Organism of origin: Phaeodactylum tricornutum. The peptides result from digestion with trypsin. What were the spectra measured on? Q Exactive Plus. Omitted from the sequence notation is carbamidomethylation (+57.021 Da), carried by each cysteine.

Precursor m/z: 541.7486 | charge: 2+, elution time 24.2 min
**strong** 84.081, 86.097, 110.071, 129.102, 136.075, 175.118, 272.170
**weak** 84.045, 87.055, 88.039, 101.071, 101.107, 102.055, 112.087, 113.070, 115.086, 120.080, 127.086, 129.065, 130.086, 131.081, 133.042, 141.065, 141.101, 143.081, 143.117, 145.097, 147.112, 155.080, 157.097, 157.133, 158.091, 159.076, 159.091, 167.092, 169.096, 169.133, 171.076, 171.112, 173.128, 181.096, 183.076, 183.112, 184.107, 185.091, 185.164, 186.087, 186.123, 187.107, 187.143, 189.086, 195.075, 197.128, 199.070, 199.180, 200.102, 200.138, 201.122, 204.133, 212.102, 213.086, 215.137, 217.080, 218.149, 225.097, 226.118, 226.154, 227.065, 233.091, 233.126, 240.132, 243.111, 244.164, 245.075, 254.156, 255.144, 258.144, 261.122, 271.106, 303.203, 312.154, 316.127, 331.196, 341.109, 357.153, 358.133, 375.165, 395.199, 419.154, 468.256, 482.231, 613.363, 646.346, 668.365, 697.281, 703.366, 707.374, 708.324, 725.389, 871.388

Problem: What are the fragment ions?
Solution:
y1 175.12
y2 272.17
y6 708.32
y7 871.39
b2 212.10
b3 375.17
y1-NH3 158.09
y2-NH3 255.14
b2-NH3 195.08
b3-H2O 357.15
a1 87.06
a2 184.11
int(PYGTYD) 697.28
immonium D 88.04
immonium R-NH3 112.09
immonium Y 136.08

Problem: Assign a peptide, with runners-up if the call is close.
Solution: NPYGTYDPR
How sure: fairly high, 95%
Other possibilities: -

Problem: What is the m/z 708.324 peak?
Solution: That peak, m/z 708.324, is y6: the last 6 residues (GTYDPR), charge 1+.

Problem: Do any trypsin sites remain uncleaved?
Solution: Missed cleavages: none.

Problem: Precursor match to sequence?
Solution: The m/z calculates to 541.7487, so the error is -0.2 ppm.

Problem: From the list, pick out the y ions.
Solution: y1, y2, y6 and y7.